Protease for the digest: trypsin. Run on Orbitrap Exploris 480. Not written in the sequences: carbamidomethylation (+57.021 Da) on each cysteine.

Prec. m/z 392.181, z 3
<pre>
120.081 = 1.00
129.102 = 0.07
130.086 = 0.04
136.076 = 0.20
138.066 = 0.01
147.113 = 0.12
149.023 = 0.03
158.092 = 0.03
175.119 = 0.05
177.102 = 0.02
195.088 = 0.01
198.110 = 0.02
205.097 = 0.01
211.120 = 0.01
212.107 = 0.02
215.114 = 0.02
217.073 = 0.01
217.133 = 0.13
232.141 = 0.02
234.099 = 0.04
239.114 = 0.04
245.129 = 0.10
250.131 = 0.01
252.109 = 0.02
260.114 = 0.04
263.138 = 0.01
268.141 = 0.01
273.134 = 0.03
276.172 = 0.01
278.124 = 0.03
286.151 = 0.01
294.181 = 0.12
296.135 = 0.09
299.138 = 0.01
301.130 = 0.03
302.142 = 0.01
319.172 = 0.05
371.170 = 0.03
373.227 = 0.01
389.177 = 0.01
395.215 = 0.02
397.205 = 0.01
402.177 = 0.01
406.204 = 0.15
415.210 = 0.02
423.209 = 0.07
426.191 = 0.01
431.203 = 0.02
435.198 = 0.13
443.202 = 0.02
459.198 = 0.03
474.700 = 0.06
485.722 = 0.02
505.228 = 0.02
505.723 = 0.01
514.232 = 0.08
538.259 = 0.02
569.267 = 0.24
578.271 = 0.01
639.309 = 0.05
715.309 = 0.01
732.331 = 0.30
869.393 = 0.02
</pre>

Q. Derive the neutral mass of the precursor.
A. It is 1173.521 Da, since (m/z − 1.00728) × 3 gives that value.

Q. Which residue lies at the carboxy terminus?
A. Arginine, R.

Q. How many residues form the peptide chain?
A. The peptide has 10 residues.

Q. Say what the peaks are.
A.
ion	m/z
y1+ +R	175.119
y2+ +G	232.141
y3+ +S	319.172
y4+ +S	406.204
y5+ +Y	569.267
y6+ +Y	732.331
y7+ +H	869.393
y7++	435.198
y8++ +T	485.722
y9++ +G	514.232
b2+ +FG	205.097
b4+ +TH	443.202
y1-NH3+	158.092
y2-NH3+	215.114
y4-NH3+	389.177
y6-NH3+	715.309
y7-H2O++	426.191
y9-H2O++	505.228
y9-NH3++	505.723
a2+	177.102
a4+	415.210
int(TH-CO)	211.120
int(TH)	239.114
int(HY-CO)	273.134
int(GTH-H2O)	278.124
int(GTH)	296.135
int(HY)	301.130
int(THY)	402.177
int(GTHY)	459.198
imm. F	120.081
imm. Y	136.076

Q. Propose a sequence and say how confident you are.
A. FGTHYYSSGR
Confidence in the match: confident

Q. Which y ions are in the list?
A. y1, y2, y3, y4, y5, y6, y7, y8 and y9.

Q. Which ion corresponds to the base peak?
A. The peak at m/z 120.081 is assigned to imm. F, which represents the immonium ion of phenylalanine.

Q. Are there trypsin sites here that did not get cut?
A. Missed sites: 0.

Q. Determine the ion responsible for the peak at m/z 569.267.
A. The identity of the m/z 569.267 peak is y5+: the last 5 residues (YSSGR), charge 1+.